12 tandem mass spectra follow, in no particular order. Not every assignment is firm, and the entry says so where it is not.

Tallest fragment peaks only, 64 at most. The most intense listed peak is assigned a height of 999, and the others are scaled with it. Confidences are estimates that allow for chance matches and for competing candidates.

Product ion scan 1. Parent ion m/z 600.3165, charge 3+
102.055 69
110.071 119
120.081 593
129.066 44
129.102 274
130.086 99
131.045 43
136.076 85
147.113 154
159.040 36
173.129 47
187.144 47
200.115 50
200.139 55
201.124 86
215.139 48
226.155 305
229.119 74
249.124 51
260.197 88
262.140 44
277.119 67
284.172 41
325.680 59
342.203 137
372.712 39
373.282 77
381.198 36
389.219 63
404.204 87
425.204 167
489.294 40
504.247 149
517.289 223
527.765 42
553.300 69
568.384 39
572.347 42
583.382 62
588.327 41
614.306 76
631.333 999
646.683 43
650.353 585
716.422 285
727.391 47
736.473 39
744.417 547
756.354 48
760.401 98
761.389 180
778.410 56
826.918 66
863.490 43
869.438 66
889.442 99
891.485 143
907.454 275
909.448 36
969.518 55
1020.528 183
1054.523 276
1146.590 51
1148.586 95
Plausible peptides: {"[+42.0106]-RFGIN[+0.9840]IFEQPKYDK via the M+1 peak": "90%"}
Explained peaks: y1 147.113, y2 262.140, y3 425.204, y4 553.300, y5 650.353, y5^2 325.680, y6 778.410, y7 907.454, y8 1054.523, y8^2 527.765, b8 1020.528, b9 1148.586, y1-H2O 129.102, y1-NH3 130.086, y6-H2O 760.401, y6-NH3 761.389, y6-NH3^2 381.198, y7-H2O 889.442, IN[+0.9840]-CO internal 201.124, PK internal 226.155, IN[+0.9840] internal 229.119, FE-CO internal 249.124, FE internal 277.119, IN[+0.9840]I internal 342.203, PKY internal 389.219, PKYD internal 504.247, imm E 102.055, imm F 120.081, imm Y 136.076

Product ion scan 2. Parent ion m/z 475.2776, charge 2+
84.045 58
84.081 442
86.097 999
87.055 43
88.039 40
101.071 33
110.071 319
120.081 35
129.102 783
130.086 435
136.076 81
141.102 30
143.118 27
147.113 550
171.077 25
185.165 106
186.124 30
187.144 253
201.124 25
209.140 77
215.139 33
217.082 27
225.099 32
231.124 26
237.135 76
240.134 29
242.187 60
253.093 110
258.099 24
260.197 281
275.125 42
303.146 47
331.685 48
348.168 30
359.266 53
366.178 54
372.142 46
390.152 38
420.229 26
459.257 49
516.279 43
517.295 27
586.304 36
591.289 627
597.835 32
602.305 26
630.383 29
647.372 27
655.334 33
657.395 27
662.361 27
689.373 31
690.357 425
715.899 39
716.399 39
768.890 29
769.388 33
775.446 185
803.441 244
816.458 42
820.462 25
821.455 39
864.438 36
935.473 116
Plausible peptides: none found

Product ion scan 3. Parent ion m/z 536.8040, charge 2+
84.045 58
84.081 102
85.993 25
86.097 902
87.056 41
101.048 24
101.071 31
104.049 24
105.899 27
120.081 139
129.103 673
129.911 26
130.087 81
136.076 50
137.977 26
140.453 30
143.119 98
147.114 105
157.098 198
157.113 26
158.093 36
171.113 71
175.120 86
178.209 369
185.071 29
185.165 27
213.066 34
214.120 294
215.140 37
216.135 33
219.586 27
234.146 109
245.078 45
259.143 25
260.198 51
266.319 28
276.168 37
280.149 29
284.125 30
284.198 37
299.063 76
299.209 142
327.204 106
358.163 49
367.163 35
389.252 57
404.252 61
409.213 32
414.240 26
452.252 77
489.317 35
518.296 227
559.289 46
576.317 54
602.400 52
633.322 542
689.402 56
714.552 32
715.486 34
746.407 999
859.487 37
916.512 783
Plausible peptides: {"[+42.0106]-IGIIDEITR via the M+1 peak": "90%"}
Explained peaks: y1 175.120, y2 276.168, y3 389.252, y4 518.296, y5 633.322, y6 746.407, y7 859.487, y8 916.512, y1-NH3 158.093, y2-NH3 259.143, GI-CO internal 143.119, GI internal 171.113, IT internal 215.140, DE internal 245.078, GII internal 284.198, IDE internal 358.163, imm E-H2O 84.045, imm L/I 86.097

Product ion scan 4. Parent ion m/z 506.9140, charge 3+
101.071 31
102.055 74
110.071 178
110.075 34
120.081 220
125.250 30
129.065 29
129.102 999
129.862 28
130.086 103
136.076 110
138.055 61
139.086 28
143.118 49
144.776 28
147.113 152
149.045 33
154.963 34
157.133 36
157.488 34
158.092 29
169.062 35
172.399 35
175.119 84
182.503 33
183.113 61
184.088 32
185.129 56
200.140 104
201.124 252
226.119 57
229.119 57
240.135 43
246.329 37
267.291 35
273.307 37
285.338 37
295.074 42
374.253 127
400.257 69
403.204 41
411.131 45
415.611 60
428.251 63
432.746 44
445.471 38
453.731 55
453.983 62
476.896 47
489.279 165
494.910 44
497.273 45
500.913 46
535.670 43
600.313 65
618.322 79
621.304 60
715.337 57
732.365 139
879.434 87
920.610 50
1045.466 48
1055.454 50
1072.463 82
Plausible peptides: unassigned

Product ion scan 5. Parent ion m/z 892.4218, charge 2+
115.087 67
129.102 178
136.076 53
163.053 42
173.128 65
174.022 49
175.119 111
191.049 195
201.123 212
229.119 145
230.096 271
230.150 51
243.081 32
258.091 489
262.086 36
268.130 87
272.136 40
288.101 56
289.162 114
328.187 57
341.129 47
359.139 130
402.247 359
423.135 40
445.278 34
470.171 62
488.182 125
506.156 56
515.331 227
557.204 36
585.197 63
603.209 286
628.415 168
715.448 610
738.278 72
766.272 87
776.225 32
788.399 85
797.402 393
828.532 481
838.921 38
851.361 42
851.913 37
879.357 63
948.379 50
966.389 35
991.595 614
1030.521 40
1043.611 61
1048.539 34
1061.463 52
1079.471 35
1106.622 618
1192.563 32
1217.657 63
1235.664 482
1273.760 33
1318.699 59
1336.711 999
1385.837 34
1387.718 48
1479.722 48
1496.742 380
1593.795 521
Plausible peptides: {"[+42.0106]-M[+15.9949]PC[+57.0215]TEDYLSLILNR via the M+1 peak": "99%"}
Explained peaks: y1 175.119, y2 289.162, y3 402.247, y4 515.331, y5 628.415, y6 715.448, y7 828.532, y8 991.595, y9 1106.622, y10 1235.664, y11 1336.711, y12 1496.742, y13 1593.795, y13^2 797.402, y2-NH3 272.136, y10-H2O 1217.657, y11-H2O 1318.699, y12-NH3 1479.722, y13-H2O^2 788.399, LS-CO internal 173.128, LS internal 201.123, PC[+57.0215]-CO internal 230.096, PC[+57.0215] internal 258.091, C[+57.0215]T internal 262.086, PC[+57.0215]T-H2O internal 341.129, PC[+57.0215]T internal 359.139, PC[+57.0215]TE internal 488.182, C[+57.0215]TED internal 506.156, PC[+57.0215]TED internal 603.209, PC[+57.0215]TEDY internal 766.272, imm Y 136.076

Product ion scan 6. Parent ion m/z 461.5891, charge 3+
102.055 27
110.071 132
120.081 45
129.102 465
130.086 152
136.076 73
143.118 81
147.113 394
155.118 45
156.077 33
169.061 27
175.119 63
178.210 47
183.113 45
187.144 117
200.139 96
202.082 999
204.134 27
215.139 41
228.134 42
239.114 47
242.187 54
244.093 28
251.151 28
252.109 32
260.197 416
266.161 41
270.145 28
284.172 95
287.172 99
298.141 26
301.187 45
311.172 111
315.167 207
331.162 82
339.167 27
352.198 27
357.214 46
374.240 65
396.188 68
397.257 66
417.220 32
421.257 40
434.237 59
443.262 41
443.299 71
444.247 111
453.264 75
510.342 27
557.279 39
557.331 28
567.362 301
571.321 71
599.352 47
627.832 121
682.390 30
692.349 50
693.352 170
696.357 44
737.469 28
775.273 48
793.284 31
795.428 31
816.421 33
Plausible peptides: no confident match

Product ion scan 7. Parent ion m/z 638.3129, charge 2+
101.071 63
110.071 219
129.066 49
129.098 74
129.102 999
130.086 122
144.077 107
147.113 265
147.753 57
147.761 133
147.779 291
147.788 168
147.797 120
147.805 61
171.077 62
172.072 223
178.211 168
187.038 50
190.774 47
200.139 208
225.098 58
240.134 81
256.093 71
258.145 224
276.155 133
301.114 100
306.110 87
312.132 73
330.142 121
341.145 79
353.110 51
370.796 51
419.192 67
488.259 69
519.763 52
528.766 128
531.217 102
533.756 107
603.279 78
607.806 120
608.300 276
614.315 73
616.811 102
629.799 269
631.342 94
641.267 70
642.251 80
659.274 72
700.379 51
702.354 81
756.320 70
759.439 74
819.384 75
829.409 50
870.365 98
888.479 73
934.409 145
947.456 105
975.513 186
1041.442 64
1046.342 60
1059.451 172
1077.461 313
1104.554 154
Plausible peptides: {"[+42.0106]-QESEKQNIEK via the M+1 peak": "75%", "[+42.0106]-Q[+0.9840]ESEKQNIEK": "15%"}
Explained peaks (best match): y1 147.113, y2 276.155, y5 631.342, y6 759.439, y7 888.479, y8 975.513, y8^2 488.259, y9 1104.554, b1 171.077, y1-H2O 129.102, y1-NH3 130.086, y2-H2O 258.145, y5-NH3 614.315, imm Q 101.071

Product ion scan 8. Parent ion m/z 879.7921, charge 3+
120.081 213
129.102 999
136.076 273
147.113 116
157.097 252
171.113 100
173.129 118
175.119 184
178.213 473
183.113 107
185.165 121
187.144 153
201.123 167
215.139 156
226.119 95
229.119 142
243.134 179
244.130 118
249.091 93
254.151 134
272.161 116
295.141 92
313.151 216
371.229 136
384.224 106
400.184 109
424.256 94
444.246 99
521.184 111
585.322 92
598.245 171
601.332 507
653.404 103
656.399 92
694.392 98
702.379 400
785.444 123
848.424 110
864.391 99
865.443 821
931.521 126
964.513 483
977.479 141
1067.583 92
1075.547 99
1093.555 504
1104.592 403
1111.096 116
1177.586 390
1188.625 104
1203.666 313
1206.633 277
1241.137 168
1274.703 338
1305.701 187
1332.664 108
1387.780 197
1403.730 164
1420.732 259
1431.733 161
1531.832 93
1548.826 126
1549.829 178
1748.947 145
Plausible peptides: {"[+42.0106]-ISSSSGDVISLKDVLEVYTPEVTR via the M+1 peak": "99%"}
Explained peaks: y1 175.119, y5 601.332, y6 702.379, y7 865.443, y8 964.513, y9 1093.555, y10 1206.633, y11 1305.701, y12 1420.732, y13 1548.826, y15 1748.947, y16^2 931.521, y23^2 1241.137, b2 243.134, y4-NH3^2 244.130, y7-NH3 848.424, y9-H2O 1075.547, y10-H2O 1188.625, a2 215.139, IS-CO internal 173.129, IS-H2O internal 183.113, IS internal 201.123, EV internal 229.119, SLKD internal 444.246, imm Y 136.076, y13 isotope 1549.829

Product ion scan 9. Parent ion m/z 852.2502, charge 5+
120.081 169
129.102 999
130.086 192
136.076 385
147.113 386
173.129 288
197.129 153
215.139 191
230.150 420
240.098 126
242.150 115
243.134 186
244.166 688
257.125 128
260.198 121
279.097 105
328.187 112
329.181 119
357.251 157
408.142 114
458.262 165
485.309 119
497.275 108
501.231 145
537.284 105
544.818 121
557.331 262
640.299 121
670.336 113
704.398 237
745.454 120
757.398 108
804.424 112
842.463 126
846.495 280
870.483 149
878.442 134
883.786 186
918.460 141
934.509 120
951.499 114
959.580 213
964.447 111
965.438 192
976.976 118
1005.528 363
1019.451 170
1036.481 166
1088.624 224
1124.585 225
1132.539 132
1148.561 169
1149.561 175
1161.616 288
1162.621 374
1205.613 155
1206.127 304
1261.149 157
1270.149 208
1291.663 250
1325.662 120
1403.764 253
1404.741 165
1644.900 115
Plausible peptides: no confident match

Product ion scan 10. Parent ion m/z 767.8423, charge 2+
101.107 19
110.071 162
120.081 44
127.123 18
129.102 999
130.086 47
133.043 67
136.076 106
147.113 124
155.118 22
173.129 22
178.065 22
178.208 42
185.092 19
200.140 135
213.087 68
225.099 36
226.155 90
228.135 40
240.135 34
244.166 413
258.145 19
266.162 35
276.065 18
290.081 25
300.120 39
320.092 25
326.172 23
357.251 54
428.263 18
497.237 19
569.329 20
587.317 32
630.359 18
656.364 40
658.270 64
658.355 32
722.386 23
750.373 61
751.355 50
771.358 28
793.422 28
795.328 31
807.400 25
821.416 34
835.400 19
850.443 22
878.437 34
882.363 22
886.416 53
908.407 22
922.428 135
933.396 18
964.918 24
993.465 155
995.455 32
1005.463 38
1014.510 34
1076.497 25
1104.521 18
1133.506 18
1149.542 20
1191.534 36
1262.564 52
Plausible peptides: unassigned

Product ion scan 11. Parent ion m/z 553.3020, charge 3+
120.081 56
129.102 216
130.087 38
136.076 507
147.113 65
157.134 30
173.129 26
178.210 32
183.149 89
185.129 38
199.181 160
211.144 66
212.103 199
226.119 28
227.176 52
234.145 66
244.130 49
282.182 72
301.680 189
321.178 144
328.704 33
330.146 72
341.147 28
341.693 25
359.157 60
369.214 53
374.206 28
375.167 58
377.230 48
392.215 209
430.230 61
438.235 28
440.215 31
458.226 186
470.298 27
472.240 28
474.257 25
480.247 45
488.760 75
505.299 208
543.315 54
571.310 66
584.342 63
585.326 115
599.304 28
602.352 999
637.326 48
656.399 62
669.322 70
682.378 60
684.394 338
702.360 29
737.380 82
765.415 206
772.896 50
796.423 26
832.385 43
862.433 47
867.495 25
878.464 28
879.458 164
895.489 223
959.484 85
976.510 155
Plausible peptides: {"KN[+0.9840]ILDVAN[+0.9840]SVILNN[+0.9840]K": "80%", "KN[+0.9840]ILDVAN[+0.9840]SVILN[+0.9840]NK": "5%"}
Explained peaks (best match): y1 147.113, y5 602.352, y5^2 301.680, y14^2 765.415, b2 244.130, b4 470.298, b5 585.326, b6 684.394, y1-H2O 129.102, y1-NH3 130.087, y3-NH3 359.157, y4-NH3 472.240, b2-H2O 226.119, b7-H2O^2 369.214, a6 656.399

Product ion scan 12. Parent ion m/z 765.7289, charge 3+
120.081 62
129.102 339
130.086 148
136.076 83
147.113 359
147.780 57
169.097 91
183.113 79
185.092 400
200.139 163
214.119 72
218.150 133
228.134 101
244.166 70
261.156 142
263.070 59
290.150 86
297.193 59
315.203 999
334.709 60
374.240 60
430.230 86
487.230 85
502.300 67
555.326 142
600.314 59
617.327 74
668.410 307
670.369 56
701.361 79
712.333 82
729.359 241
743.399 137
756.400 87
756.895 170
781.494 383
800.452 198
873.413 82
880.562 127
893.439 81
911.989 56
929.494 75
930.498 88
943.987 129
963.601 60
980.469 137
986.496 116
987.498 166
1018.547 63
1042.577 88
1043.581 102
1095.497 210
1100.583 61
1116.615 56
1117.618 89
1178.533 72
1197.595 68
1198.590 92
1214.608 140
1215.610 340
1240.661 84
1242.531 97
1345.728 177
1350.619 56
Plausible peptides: {"KNVNVLIVTAM[+15.9949]DSEFDQINK via the M+1 peak": "99%"}
Explained peaks: y1 147.113, y2 261.156, y3 374.240, y4 502.300, y5 617.327, y7 893.439, y8 980.469, y9 1095.497, y10 1242.531, b5 555.326, b6 668.410, b6^2 334.709, b7 781.494, b8 880.562, y1-H2O 129.102, y1-NH3 130.086, y10-CH4SO 1178.533, y12-CH4SO 1350.619, b9-H2O 963.601, b14-H2O^2 756.895, imm F 120.081

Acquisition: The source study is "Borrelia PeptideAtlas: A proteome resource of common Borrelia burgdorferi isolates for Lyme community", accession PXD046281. Sample source (organism): Borreliella burgdorferi. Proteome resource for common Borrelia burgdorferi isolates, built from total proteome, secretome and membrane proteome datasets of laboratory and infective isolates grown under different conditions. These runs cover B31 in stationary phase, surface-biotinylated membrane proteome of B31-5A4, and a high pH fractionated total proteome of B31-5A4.